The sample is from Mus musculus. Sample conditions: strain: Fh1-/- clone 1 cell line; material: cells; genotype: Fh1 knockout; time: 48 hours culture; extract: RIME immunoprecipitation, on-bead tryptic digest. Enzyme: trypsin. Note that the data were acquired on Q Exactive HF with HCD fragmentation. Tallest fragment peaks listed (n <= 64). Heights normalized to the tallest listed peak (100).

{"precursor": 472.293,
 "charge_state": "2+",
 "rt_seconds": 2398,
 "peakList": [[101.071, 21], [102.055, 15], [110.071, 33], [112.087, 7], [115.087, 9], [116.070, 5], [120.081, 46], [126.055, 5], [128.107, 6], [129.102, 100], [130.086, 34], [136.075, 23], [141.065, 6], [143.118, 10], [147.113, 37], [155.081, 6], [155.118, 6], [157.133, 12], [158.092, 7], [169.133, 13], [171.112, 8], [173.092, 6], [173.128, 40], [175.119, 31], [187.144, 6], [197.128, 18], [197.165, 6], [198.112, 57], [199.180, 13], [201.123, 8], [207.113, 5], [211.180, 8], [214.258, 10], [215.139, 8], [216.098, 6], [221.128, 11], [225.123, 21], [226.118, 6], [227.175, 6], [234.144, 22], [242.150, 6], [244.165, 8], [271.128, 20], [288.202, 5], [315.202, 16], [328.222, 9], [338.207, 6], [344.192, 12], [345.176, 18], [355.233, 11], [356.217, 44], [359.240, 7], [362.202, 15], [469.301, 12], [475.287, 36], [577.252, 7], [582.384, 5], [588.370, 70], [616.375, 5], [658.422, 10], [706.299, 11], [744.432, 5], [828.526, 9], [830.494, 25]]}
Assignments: [(147.113, "y1 +K"), (234.144, "y2 +S"), (362.202, "y3 +Q"), (475.287, "y4 +L"), (588.370, "y5 +I"), (830.494, "y6 +K[Glutaryl]"), (356.217, "b2 +LK[Glutaryl]"), (469.301, "b3 +I"), (582.384, "b4 +L"), (129.102, "y1-H2O"), (130.086, "y1-NH3"), (344.192, "y3-H2O"), (345.176, "y3-NH3"), (338.207, "b2-H2O"), (328.222, "a2"), (355.233, "internal ILQ"), (101.071, "imm(Q)")]
Best hit: LK[Glutaryl]ILQSK (0.90)
Modifications: glutarylation on K2; Elemental formula: C43H78N10O13; Matched intensity: 45%; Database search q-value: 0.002; Measured neutral mass: 942.571 Da; Residues the ladder does not order: none